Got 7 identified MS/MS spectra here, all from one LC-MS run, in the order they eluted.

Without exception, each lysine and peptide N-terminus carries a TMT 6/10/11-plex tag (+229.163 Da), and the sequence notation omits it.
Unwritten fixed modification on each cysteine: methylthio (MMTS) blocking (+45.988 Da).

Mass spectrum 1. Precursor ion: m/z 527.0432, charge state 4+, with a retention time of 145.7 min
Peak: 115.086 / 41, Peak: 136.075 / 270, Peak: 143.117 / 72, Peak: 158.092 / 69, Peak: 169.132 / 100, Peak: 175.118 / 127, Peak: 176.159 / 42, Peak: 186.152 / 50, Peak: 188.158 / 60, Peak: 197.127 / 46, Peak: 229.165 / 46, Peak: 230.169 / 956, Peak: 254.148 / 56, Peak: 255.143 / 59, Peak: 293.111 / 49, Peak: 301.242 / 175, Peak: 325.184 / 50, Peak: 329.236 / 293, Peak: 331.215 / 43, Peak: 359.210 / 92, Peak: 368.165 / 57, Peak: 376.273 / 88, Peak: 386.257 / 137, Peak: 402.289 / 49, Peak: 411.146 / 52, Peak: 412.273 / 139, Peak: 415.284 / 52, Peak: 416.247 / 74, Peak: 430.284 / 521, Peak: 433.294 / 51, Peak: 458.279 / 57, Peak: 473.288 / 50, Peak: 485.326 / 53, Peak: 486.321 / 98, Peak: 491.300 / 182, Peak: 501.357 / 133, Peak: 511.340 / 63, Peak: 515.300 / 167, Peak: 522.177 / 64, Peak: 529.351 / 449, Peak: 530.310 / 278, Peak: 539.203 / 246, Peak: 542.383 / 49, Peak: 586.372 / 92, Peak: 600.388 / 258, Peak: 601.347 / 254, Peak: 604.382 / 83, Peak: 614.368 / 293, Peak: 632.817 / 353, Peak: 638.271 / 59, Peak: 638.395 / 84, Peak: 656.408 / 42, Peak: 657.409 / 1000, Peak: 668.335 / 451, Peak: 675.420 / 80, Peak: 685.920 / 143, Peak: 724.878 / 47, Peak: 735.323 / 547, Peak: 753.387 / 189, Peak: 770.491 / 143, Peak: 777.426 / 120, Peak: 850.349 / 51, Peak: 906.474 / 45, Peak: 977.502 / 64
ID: VTVAGLAGKDPVQCSR
Match confidence: high, 99%
Formula: C84[13C]8H159N23[15N]2O26S2
Calculated mass: 2104.1539 Da
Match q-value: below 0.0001
Order not shown by the fragments: G8-K9, C14-S15
Identified fragments:
y_1 175.118
y_3 411.146
y_4 539.203
y_5 638.271
y_6 735.323
y_6^2 368.165
y_7 850.349
y_9^2 632.817
y_10^2 668.335
y_11^2 724.878
y_12^2 753.387
b_1 329.236
b_2 430.284
b_3 529.351
b_4 600.388
b_5 657.409
b_6 770.491
b_10^2 685.920
y_1-17 158.092
y_4-17 522.177
b_2-18 412.273
b_3-18 511.340
a_1 301.242
a_2 402.289
a_3 501.357
internal-PV-28 169.132
internal-PV 197.127
internal-PVQ 325.184
internal-GK 415.284
internal-KD 473.288
internal-AGK 486.321
internal-GKD 530.310
internal-AGKD 601.347
whole tag 230.169

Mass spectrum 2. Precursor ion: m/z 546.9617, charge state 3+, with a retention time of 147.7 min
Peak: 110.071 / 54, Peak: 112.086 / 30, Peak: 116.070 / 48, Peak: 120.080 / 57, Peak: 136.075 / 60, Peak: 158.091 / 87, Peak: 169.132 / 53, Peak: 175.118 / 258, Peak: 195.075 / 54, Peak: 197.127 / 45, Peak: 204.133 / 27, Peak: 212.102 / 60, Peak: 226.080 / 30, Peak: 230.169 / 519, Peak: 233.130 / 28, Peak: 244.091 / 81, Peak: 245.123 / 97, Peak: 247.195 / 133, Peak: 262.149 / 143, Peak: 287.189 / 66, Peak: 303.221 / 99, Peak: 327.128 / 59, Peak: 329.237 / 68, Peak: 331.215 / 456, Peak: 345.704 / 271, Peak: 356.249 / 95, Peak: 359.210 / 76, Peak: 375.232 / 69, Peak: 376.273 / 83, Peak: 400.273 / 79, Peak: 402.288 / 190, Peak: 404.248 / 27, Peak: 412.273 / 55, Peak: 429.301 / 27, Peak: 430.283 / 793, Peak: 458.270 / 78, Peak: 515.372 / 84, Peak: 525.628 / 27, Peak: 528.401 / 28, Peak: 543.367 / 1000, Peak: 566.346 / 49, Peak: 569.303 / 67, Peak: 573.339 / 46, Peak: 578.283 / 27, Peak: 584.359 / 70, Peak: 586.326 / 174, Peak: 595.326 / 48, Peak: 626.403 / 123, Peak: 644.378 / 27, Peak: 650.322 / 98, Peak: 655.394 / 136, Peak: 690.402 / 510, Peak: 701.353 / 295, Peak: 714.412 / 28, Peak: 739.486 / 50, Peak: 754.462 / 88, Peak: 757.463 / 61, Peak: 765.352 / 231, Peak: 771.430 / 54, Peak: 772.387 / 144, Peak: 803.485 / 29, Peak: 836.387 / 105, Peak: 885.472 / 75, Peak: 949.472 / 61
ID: TVLM[Oxidation]LADQM[Oxidation]ISR
Match confidence: high, 99%
Formula: C66[13C]4H124N17[15N]O22S2
Calculated mass: 1637.8684 Da
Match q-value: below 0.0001
Order not shown by the fragments: Q8-M9
Identified fragments:
y_1 175.118
y_2 262.149
y_3 375.232
y_5 650.322
y_6 765.352
y_7 836.387
y_8 949.472
b_1 331.215
b_2 430.283
b_3 543.367
b_4 690.402
b_5 803.485
y_1-17 158.091
y_2-17 245.123
y_4-64 458.270
y_5-64 586.326
y_6-64 701.353
y_7-64 772.387
y_8-64 885.472
b_2-18 412.273
b_4-64 626.403
b_5-64 739.486
a_1 303.221
a_2 402.288
a_3 515.372
parent-64^3 525.628
internal-DQ 244.091
imm(R-17) 112.086
whole tag 230.169

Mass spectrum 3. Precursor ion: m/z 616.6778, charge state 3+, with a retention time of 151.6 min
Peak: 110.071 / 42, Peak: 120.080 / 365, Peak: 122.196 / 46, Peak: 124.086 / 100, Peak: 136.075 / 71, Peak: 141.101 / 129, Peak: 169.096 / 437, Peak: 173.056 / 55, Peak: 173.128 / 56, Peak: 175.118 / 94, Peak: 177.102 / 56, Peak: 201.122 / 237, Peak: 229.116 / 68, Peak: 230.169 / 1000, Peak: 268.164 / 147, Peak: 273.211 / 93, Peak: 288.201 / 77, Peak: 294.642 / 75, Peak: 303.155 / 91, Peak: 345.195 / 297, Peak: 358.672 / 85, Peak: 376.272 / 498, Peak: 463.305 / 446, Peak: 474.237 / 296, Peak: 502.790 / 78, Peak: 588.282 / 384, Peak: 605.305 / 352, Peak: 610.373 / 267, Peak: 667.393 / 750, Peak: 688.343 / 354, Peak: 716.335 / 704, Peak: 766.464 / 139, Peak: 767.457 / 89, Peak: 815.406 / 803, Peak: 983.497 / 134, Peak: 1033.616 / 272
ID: DENQVPAVVGFSK
Match confidence: high, 99%
Formula: C77[13C]8H136N18[15N]2O25
Calculated mass: 1847.0195 Da
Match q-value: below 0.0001
Order not shown by the fragments: P6-A7
Identified fragments:
y_1 376.272
y_2 463.305
y_3 610.373
y_4 667.393
y_5 766.464
y_8 1033.616
b_1 345.195
b_2 474.237
b_3 588.282
b_4 716.335
b_5 815.406
b_7 983.497
a_4 688.343
internal-PA-28 141.101
internal-PA 169.096
internal-VPA 268.164
imm(F) 120.080
whole tag 230.169

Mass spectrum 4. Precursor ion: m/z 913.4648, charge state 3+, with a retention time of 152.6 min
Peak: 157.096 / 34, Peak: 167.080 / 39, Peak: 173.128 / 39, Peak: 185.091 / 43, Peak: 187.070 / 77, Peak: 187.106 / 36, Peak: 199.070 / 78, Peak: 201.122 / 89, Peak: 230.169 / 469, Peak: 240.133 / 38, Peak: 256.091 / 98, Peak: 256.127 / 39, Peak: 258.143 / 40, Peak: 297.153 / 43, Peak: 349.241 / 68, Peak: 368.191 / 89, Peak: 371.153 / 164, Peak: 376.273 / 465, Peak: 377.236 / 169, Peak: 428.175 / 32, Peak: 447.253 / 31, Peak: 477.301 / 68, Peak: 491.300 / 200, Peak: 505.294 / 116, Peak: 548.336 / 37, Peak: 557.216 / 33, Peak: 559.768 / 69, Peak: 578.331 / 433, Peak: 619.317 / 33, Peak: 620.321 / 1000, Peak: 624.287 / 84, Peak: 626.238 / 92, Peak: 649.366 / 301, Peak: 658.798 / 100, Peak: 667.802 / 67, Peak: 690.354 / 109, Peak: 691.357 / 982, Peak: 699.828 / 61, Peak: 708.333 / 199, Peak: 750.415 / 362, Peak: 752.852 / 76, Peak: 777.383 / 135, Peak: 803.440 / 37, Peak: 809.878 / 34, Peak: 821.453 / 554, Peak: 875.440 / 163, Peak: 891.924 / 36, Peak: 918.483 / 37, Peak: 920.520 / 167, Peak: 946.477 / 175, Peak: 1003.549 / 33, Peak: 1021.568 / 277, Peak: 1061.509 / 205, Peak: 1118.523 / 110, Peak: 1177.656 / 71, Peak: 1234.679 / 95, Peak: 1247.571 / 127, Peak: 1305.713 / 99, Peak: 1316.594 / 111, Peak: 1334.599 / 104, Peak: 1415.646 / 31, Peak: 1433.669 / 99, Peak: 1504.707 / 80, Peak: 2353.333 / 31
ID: FQDAPSADGESVAGGVTVATASDK
Match confidence: high, 99%
Formula: C111[13C]8H190N28[15N]2O43
Calculated mass: 2737.3812 Da
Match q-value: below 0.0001
Organism: Rattus norvegicus
Order not shown by the fragments: P5-S6, G15-V16
Identified fragments:
y_1 376.273
y_2 491.300
y_3 578.331
y_4 649.366
y_5 750.415
y_6 821.453
y_7 920.520
y_8 1021.568
y_10 1177.656
y_11 1234.679
y_12 1305.713
b_1 377.236
b_2 505.294
b_3 620.321
b_4 691.357
b_6 875.440
b_7 946.477
b_8 1061.509
b_9 1118.523
b_10 1247.571
b_11 1334.599
b_12 1433.669
b_13 1504.707
y_6-18 803.440
y_8-18 1003.549
b_11-18 1316.594
b_12-18 1415.646
a_1 349.241
a_2 477.301
a_7 918.483
internal-GV 157.096
internal-PS-18 167.080
internal-VT-28 173.128
internal-PS 185.091
internal-DA 187.070
internal-SV 187.106
internal-VT 201.122
internal-SVA-18 240.133
internal-APS 256.127
internal-SVA 258.143
internal-DAPS 371.153
internal-PSADG 428.175
internal-PSADGE 557.216
whole tag 230.169

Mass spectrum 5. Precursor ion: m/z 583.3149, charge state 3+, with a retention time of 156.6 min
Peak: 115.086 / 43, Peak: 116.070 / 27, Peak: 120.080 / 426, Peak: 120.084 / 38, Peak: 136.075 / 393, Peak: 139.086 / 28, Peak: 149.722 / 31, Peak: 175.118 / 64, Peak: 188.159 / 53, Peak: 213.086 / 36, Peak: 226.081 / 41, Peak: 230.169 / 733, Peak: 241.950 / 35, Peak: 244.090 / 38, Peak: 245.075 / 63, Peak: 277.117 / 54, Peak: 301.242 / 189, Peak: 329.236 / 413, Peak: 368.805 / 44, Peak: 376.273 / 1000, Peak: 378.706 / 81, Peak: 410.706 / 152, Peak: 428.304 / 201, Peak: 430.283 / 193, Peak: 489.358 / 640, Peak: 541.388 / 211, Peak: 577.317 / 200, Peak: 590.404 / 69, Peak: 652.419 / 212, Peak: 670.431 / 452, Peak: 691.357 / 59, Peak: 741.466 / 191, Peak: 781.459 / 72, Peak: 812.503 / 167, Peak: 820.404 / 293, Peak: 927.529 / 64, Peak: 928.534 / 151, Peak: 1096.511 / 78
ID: VTM[Oxidation]NEFEYLK
Match confidence: high, 99%
Formula: C74[13C]8H128N14[15N]2O23S
Calculated mass: 1746.9268 Da
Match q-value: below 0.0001
Order not shown by the fragments: none
Identified fragments:
y_1 376.273
y_2 489.358
y_3 652.419
y_4 781.459
y_5 928.534
b_1 329.236
b_2 430.283
b_3 577.317
b_4 691.357
b_5 820.404
b_7 1096.511
a_1 301.242
internal-NE-18 226.081
internal-NE 244.090
internal-EF 277.117
imm(F) 120.080
imm(Y) 136.075
whole tag 230.169

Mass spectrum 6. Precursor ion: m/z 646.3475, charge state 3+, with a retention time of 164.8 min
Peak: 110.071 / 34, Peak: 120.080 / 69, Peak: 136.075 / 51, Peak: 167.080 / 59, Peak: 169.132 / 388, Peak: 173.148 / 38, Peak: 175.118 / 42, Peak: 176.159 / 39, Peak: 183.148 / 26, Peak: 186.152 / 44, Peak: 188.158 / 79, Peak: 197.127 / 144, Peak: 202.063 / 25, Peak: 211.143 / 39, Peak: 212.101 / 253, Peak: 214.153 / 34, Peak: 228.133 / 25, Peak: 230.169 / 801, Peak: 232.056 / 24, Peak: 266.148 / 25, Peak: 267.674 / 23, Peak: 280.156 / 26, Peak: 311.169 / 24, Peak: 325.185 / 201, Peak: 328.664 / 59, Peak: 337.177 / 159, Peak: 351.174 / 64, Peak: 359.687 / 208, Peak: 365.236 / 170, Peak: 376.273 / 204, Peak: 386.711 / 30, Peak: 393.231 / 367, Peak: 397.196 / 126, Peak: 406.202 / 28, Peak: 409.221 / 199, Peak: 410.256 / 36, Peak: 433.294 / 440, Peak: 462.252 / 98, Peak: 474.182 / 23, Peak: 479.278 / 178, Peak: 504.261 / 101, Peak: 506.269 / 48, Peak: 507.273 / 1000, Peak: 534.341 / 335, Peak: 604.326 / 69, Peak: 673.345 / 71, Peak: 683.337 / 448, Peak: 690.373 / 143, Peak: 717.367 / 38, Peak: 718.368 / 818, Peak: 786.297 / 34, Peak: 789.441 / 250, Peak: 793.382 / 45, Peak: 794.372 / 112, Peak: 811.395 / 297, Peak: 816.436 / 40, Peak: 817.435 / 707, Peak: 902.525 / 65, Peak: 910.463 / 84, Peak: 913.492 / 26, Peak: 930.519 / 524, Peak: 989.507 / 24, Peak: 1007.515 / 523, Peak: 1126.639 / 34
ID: YNPNVLPVQCTGK
Match confidence: high, 99%
Formula: C80[13C]8H143N19[15N]2O23S2
Calculated mass: 1936.0316 Da
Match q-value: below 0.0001
Order not shown by the fragments: none
Identified fragments:
y_1 376.273
y_2 433.294
y_3 534.341
y_3^2 267.674
y_4 683.337
y_5 811.395
y_5^2 406.202
y_6 910.463
y_7 1007.515
y_7^2 504.261
b_1 393.231
b_2 507.273
b_3 604.326
b_4 718.368
b_5 817.435
b_6 930.519
b_8 1126.639
y_5-18 793.382
y_5-17 794.372
y_5-18^2 397.196
y_7-18 989.507
b_6-17 913.492
a_1 365.236
a_2 479.278
a_4 690.373
a_5 789.441
a_6 902.525
internal-PV-28 169.132
internal-LP-28 183.148
internal-PV 197.127
internal-LP 211.143
internal-NP 212.101
internal-VQ 228.133
internal-PNV 311.169
internal-PVQ 325.185
internal-PVQC 474.182
imm(Y) 136.075
whole tag 230.169

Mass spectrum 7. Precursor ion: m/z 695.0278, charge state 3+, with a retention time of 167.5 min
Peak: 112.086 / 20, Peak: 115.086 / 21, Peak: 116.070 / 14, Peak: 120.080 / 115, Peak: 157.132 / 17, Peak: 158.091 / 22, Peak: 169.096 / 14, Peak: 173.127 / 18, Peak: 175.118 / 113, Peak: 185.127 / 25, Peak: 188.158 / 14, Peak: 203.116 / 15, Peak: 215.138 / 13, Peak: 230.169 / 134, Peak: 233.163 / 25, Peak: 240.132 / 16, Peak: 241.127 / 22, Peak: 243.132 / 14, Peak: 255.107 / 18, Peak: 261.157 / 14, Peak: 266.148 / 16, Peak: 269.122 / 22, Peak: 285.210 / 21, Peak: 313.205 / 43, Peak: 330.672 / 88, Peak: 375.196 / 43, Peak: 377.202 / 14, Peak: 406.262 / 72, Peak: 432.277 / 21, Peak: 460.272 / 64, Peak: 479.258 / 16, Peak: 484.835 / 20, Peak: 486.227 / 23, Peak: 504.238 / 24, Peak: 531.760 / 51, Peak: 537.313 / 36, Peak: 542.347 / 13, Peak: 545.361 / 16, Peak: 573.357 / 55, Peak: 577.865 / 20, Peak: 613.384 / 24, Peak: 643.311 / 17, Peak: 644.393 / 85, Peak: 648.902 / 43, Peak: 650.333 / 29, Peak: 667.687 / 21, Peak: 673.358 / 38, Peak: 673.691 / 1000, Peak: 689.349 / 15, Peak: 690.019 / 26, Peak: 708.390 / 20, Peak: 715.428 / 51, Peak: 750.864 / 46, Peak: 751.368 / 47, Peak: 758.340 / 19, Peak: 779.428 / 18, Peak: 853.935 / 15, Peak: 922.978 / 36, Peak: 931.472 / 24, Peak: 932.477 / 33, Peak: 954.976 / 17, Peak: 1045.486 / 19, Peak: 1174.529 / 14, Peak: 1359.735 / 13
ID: M[Oxidation]FLAALESSLDREAER
Match confidence: high, 99%
Formula: C86[13C]4H148N23[15N]O30S
Calculated mass: 2082.0618 Da
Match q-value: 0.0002
Order not shown by the fragments: F2-A4, L6-E7, S8-D11, A14-E15
Identified fragments:
y_1 175.118
y_3 375.196
y_4 504.238
y_5^2 330.672
y_9^2 531.760
y_15^2 853.935
b_1 377.202
b_4 708.390
b_5 779.428
b_15^2 954.976
y_1-17 158.091
y_4-18 486.227
y_5-17 643.311
y_6-17 758.340
y_9-17 1045.486
y_10-17 1174.529
b_2-64 460.272
b_3-64 573.357
b_4-64 644.393
b_5-64 715.428
b_11-64 1359.735
parent-64^3 673.691
parent-17^3 689.349
imm(R-17) 112.086
imm(F) 120.080
whole tag 230.169

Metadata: Species in the dataset: Mus musculus and Rattus norvegicus. Enzyme used for proteolysis: trypsin. Analysis was carried out on Q Exactive HF.